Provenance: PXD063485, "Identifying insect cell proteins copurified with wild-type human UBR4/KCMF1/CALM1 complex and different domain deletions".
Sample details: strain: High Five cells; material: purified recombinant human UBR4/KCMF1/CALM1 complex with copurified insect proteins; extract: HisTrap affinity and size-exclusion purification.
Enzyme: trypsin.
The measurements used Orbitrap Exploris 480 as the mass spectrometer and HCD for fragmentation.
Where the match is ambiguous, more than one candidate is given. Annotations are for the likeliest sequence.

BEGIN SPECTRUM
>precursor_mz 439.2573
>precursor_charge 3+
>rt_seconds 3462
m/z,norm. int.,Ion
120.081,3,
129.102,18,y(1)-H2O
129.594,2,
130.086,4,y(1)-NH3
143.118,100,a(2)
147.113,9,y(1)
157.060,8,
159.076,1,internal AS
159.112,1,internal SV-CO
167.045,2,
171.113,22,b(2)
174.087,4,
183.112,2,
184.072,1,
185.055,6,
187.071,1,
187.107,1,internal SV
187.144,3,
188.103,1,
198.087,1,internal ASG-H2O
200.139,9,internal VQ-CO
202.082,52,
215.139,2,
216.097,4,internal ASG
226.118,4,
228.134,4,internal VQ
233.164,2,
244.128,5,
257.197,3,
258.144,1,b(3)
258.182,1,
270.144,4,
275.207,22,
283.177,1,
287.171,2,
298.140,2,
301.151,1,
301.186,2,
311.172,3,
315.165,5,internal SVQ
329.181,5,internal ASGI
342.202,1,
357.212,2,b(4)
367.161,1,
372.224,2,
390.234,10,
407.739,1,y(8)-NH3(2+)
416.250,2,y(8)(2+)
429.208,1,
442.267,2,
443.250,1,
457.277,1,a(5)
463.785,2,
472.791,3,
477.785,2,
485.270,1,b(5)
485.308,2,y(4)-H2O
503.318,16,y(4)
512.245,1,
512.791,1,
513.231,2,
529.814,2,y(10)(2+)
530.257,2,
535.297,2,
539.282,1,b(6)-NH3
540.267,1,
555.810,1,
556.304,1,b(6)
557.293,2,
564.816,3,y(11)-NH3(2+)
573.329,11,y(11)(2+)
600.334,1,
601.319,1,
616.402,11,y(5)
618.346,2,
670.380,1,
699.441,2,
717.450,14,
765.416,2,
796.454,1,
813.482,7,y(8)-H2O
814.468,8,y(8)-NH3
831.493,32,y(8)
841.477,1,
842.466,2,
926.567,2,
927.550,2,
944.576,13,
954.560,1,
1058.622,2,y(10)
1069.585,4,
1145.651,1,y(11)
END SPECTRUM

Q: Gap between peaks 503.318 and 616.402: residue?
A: Delta = 113.084; match: leucine or isoleucine (L/I) (residue mass 113.084).

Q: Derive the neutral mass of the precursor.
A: Neutral mass = 3 × (m/z − 1.00728) = 1314.750 Da.

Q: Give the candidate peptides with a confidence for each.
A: GISVQASGIKVEK (prob. 99%)

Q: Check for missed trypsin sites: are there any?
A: The count is 1, after K10.

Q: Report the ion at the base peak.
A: m/z 143.118 represents a(2), namely the first 2 residues (GI), charge 1+, minus CO.

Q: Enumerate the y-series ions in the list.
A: y1, y4, y5, y8, y10 and y11.